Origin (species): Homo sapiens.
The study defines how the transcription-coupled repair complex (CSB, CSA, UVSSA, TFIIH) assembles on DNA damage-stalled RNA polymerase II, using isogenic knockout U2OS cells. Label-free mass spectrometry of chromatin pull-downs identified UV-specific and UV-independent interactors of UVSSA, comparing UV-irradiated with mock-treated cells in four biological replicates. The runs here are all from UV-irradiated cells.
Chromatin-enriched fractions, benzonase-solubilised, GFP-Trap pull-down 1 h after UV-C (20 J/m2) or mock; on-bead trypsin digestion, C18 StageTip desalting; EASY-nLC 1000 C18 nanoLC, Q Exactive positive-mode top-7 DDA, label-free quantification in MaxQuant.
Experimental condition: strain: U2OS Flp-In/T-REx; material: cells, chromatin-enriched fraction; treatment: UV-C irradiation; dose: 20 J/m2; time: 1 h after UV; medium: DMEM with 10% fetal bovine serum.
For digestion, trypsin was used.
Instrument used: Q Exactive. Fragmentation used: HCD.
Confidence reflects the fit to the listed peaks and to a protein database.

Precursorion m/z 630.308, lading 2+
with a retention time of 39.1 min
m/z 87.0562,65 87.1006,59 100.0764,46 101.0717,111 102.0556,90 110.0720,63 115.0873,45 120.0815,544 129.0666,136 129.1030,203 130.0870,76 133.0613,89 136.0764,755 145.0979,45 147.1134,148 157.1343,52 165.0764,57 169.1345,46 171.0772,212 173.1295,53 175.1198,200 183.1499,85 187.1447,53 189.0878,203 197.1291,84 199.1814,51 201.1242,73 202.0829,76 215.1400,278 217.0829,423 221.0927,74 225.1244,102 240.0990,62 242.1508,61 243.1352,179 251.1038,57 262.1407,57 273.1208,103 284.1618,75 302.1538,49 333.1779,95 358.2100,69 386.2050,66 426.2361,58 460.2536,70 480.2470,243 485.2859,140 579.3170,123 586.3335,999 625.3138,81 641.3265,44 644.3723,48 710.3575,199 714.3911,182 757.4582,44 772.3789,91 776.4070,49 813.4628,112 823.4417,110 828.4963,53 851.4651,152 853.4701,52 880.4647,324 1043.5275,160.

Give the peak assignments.
120.08 [imm F] | 129.10 [y1-H2O] | 130.09 [y1-NH3] | 136.08 [imm Y] | 147.11 [y1] | 189.09 [a2] | 217.08 [b2] | 262.14 [y2] | 302.15 [internal GLM] | 333.18 [y3] | 480.25 [y4] | 579.32 [y5] | 710.36 [y6] | 823.44 [y7] | 880.46 [y8] | 1043.53 [y9]

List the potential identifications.
TDYGLMVFADK
Probability correct: 0.99
Competing matches: -

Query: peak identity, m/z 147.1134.
The peak at m/z 147.1134 is y1: the last residue (K), charge 1+.